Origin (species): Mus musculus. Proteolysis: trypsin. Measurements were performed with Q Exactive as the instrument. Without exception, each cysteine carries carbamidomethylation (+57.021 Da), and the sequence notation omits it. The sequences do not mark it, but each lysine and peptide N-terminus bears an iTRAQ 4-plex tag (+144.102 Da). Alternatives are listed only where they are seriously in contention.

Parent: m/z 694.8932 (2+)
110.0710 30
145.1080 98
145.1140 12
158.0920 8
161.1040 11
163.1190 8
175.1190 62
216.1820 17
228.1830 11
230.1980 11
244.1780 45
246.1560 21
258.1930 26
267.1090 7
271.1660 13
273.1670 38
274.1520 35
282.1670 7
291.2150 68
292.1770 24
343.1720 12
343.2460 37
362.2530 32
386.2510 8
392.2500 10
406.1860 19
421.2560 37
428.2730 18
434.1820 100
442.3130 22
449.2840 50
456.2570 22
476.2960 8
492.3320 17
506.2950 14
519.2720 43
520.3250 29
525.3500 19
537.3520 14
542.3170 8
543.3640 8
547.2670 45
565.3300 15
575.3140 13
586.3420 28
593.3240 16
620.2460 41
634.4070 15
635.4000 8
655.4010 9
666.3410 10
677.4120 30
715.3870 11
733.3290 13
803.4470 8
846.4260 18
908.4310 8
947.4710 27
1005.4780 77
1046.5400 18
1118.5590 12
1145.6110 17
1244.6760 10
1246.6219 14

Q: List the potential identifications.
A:
* VVVTMEHSAK	0.99

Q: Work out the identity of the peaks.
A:
- 110.07: imm(H)
- 145.11: cleaved tag
- 216.18: a1
- 244.18: b1
- 291.22: y1
- 343.25: b2
- 362.25: y2
- 442.31: b3
- 449.28: y3
- 525.35: b4-H2O
- 543.36: b4
- 586.34: y4
- 715.39: y5
- 803.45: b6
- 846.43: y6
- 947.47: y7
- 1046.54: y8
- 1145.61: y9

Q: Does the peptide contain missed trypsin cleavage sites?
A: It has none.